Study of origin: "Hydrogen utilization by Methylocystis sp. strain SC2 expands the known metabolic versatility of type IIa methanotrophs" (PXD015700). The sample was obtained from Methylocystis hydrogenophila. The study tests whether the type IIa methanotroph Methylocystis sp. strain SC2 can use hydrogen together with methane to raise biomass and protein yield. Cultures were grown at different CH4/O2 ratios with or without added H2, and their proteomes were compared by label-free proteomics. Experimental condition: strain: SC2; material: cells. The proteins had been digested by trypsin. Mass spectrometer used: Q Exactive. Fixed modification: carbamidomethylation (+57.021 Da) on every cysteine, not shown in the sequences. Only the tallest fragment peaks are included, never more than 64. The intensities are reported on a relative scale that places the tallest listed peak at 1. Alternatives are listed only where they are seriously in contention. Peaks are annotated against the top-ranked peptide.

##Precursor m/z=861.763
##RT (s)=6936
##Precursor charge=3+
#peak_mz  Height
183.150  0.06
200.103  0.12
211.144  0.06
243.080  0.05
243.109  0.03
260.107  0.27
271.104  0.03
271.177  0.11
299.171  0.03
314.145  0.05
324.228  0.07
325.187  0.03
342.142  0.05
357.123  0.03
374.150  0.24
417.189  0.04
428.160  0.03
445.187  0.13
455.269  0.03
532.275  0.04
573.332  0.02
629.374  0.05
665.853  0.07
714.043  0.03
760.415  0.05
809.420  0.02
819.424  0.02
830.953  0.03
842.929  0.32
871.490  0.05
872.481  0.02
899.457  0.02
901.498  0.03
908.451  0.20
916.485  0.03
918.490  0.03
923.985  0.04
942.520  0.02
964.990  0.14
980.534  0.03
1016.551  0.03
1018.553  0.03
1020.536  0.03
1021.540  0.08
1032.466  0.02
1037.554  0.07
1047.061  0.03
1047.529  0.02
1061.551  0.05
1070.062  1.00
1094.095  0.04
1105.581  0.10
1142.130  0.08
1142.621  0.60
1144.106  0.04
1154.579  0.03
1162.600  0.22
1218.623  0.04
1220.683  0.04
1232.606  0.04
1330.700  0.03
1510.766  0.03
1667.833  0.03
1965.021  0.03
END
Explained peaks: 532.28 (y4), 916.49 (y7), 1330.70 (y11), 665.85 (y11^2), 842.93 (y15^2), 908.45 (y16^2), 964.99 (y17^2), 1021.54 (y18^2), 1070.06 (y19^2), 1105.58 (y20^2), 1162.60 (y21^2), 260.11 (b2), 374.15 (b3), 445.19 (b4), 899.46 (b8), 1667.83 (b16), 1061.55 (y19-17^2), 243.08 (b2-17), 357.12 (b3-17), 428.16 (b4-17), 417.19 (a4), 183.15 (internal PL-28), 211.14 (internal PL), 243.11 (internal QN), 314.15 (internal QNA), 324.23 (internal PLL), 455.27 (internal PLLM)
Top hit: MQNAPLLMPAADTLAELRDEIDR [fairly confident, 90%]
Elemental formula: C109H183N31O37S2
Share of listed intensity explained: 63%
Neutral mass: 2582.267 Da
Stretches of unproven order: M1-Q2, P9-D12, T13-E16, L17-D19, E20-R23
Further peaks fit a co-eluting peptide: AAGVPINLADRPALSDFIMGAIVNR (3+, m/z 861.13): 200.10 (b3), 299.17 (b4), 629.37 (y6), 760.42 (y7)